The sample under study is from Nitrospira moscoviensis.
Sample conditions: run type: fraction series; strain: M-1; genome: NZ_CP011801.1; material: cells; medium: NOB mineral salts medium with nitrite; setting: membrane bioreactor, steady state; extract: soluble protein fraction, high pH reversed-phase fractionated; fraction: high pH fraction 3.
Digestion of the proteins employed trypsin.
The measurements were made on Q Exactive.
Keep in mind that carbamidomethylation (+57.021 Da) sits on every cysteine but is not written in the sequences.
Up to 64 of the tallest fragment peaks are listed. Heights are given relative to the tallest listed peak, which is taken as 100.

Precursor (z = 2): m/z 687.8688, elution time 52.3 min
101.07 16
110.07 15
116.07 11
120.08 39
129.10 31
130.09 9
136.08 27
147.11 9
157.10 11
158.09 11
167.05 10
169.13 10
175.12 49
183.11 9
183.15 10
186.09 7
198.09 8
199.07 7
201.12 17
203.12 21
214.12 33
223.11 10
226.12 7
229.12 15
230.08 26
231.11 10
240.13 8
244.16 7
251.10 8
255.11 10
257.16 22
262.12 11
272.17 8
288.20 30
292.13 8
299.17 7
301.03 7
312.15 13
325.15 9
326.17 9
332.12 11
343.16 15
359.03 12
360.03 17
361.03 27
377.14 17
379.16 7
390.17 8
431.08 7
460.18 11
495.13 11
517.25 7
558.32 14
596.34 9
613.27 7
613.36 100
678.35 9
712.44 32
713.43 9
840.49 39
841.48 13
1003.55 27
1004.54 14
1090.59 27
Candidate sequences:
* VGGASYQVPVEIR: near certain
Modified residues: none
Elemental formula: C61H99N17O19
Precursor mass error: -5.3 ppm
Protein's organism: Nitrospira moscoviensis
Observed mass: 1373.723 Da
Residues whose order the peaks leave open: V1-G2, P9-E11
Fragment assignments:
- 175.12: y1 +R
- 288.20: y2 +I
- 613.36: y5 +PVE
- 712.44: y6 +V
- 840.49: y7 +Q
- 1003.55: y8 +Y
- 1090.59: y9 +S
- 157.10: b2 +VG
- 214.12: b3 +G
- 158.09: y1-NH3
- 596.34: y5-NH3
- 517.25: b6-H2O
- 129.10: a2
- 186.09: internal-GGA
- 201.12: internal-VE-CO
- 223.11: internal-SY-CO
- 229.12: internal-VE
- 251.10: internal-SY
- 292.13: internal-YQ
- 326.17: internal-PVE
- 379.16: internal-SYQ
- 101.07: imm Q
- 136.08: imm Y